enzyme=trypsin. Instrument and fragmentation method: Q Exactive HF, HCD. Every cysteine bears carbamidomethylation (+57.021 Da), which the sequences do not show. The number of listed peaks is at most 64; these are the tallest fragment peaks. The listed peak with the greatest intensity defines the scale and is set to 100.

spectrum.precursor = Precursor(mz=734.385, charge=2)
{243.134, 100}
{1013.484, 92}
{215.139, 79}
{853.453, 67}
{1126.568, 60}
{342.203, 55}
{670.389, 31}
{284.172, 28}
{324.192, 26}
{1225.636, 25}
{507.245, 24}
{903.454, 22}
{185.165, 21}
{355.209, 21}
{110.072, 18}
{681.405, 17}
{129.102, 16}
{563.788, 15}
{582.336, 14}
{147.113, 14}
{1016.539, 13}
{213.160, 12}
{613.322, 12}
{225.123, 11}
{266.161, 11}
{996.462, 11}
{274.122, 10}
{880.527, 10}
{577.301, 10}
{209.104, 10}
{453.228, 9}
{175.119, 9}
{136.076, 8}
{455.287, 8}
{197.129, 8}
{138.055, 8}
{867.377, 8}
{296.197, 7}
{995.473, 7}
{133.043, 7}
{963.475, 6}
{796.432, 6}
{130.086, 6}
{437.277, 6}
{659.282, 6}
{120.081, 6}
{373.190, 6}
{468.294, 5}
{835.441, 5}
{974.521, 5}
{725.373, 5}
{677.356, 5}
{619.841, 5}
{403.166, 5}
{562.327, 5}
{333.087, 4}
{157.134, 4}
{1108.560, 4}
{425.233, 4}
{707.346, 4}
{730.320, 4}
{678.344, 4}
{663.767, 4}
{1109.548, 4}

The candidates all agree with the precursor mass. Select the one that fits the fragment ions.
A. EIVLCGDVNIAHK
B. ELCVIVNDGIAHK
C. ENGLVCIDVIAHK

A = EIVLCGDVNIAHK. b and y ions that find a matching peak: 17 for A, 9 for B and 4 for C.

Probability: 0.99
Peak labels:
  147.113 y1
  284.172 y2
  355.209 y3
  468.294 y4
  582.336 y5
  681.405 y6
  796.432 y7
  853.453 y8
  1013.484 y9
  507.245 y9++
  1126.568 y10
  563.788 y10++
  1225.636 y11
  613.322 y11++
  243.134 b2
  342.203 b3
  455.287 b4
  129.102 y1-H2O
  130.086 y1-NH3
  266.161 y2-H2O
  835.441 y8-H2O
  995.473 y9-H2O
  996.462 y9-NH3
  1108.560 y10-H2O
  1109.548 y10-NH3
  225.123 b2-H2O
  324.192 b3-H2O
  437.277 b4-H2O
  215.139 a2
  185.165 internal IV-CO
  209.104 internal AH
  213.160 internal IV
  274.122 internal LC
  333.087 internal CGD
  373.190 internal VLC
  110.072 imm(H)
  133.043 imm(C(cam))